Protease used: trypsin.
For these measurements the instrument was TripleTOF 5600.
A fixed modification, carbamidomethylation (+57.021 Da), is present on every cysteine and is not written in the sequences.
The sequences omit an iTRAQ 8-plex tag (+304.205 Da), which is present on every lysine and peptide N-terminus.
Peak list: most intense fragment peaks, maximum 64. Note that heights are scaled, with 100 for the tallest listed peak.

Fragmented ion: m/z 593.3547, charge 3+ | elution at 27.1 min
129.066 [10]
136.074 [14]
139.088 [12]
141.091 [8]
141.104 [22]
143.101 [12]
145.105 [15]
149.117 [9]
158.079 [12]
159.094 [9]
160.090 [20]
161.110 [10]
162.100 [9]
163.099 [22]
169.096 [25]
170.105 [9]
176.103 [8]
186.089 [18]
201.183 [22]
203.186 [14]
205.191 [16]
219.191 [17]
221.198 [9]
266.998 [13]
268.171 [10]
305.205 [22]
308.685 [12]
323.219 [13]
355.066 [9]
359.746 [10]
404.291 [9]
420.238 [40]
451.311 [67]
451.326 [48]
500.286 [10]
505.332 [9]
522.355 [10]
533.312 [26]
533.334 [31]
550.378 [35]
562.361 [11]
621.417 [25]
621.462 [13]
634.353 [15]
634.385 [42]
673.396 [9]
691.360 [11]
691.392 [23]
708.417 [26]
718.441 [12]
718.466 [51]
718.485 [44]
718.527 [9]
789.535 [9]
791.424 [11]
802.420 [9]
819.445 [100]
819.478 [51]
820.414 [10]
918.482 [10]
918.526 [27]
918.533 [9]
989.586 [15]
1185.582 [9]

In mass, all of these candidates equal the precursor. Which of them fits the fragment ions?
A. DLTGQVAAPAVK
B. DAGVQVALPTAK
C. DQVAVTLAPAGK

Answer: A

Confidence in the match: 99%
Annotated peaks:
359.746: y4^2
420.238: b1
451.311: y1
505.332: a2
550.378: y2
621.417: y3
691.392: b4
718.485: y4
802.420: b5-NH3
819.445: b5
918.526: b6